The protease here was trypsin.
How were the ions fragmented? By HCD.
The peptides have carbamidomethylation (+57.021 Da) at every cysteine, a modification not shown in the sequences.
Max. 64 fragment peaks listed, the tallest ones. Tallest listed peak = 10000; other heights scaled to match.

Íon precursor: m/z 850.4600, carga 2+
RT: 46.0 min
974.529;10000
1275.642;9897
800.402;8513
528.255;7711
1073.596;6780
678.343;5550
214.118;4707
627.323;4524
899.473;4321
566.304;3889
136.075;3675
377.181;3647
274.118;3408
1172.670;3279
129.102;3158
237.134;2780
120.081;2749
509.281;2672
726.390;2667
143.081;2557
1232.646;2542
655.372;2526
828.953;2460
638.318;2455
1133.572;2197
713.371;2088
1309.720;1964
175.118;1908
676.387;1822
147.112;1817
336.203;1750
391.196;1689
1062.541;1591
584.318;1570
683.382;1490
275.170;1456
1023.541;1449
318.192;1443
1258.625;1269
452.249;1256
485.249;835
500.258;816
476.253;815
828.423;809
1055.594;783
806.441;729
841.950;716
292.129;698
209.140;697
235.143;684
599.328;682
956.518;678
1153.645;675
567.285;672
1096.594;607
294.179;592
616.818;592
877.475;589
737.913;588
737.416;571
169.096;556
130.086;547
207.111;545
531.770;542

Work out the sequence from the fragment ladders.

Given a precursor m/z of 850.4600 and a charge of 2+, the neutral mass equals 1698.905 Da.

Here is the y series, read from the C-terminus and starting from water plus a proton (19.018):
y1 147.112: +128.094 = K
y2 294.179: +147.067 = F
y4 452.249: +158.070 = a gap that may be A + S, or G + T (this step gives no order)
y6 678.343: +226.094 = a gap that may be E + P (this step gives no order)
y7 806.441: +128.098 = K
y8 877.475: +71.034 = A
y9 974.529: +97.054 = P
y10 1073.596: +99.067 = V
y11 1172.670: +99.074 = V
y12 1309.720: +137.050 = H
Last y -> MH+ (whole peptide): 390.19 = a gap that this step does not resolve

Start at 1.007 (a proton) and follow the b series from the N-terminus:
b2 292.129: +291.122 = a gap that may be Q + Y (this step gives no order)
b3 391.196: +99.067 = V
b4 528.255: +137.059 = H
b5 627.323: +99.068 = V
b6 726.390: +99.067 = V

Reading, N- to C-terminus: {291.122}VHVVPAK{226.094}{158.070}FK (unresolved stretches are given as masses).

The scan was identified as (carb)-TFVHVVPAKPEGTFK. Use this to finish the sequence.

291.122 Da is (carb)-TF, whose residues add up to 291.122.
226.094 Da is PE, whose residues add up to 226.095.
158.070 Da is GT, whose residues add up to 158.069.
The whole peptide comes to 1698.909 Da, against 1698.905 measured.

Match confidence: 99%
Peak assignments:
120.08: imm F
129.10: y1-H2O
130.09: y1-NH3
147.11: y1
169.10: int PA
209.14: int VH-CO
237.13: int VH
274.12: b2-H2O
292.13: b2
294.18: y2
336.20: int VHV
391.20: b3
452.25: y4
500.26: a4
528.26: b4
599.33: a5
627.32: b5
678.34: y6
726.39: b6
806.44: y7
841.95: parent-NH3²⁺
877.48: y8
956.52: y9-H2O
974.53: y9
1055.59: y10-H2O
1073.60: y10
1172.67: y11
1309.72: y12